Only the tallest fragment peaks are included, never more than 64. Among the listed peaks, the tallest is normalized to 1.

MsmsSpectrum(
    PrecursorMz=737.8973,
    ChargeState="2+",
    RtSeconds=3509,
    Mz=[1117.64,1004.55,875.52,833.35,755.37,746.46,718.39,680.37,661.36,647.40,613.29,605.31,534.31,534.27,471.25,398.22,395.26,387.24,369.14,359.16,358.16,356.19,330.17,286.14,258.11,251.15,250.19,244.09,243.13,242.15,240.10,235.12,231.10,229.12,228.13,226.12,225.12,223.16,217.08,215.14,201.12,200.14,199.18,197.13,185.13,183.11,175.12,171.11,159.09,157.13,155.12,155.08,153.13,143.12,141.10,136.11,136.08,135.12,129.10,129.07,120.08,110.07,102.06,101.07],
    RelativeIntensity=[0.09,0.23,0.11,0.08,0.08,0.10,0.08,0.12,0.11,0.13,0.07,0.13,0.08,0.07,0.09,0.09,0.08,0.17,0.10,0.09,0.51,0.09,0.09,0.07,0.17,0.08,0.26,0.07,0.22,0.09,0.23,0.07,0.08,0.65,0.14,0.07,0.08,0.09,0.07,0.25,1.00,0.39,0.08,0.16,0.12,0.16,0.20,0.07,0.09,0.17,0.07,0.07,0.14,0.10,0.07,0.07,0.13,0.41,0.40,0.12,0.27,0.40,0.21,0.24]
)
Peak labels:
* 153.13 = y1 +K(+6.02)
* 250.19 = y2 +P
* 387.24 = y3 +H
* 534.31 = y4 +F
* 647.40 = y5 +L
* 746.46 = y6 +V
* 1004.55 = y8 +EE
* 1117.64 = y9 +I
* 229.12 = b2 +DL
* 358.16 = b3 +E
* 471.25 = b4 +I
* 135.12 = y1-H2O
* 136.11 = y1-NH3
* 201.12 = a2
* 330.17 = a3
* 215.14 = int. LE-CO
* 225.12 = int. LE-H2O
* 235.12 = int. HP
* 243.13 = int. LE
* 398.22 = int. LFH
* 102.06 = Imm-E
* 110.07 = Imm-H
* 120.08 = Imm-F
Plausible peptides:
1) DLEIEEVLFHPK(+6.02) (firm, 99%)
Share of listed intensity explained: 53%
Cleavages seen: 9 of 11
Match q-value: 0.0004
Measured neutral mass: 1473.780 Da
Order taken from the database: D1-L2

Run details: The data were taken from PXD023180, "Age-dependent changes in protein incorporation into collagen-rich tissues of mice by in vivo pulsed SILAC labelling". Sample from Mus musculus. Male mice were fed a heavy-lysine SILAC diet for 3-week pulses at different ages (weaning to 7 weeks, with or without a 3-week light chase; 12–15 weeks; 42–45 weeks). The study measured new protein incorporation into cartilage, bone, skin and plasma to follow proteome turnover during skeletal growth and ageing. Sample details: treatment: pulsed SILAC heavy lysine diet. Proteins were proteolysed with trypsin. For these spectra the fragmentation method was HCD.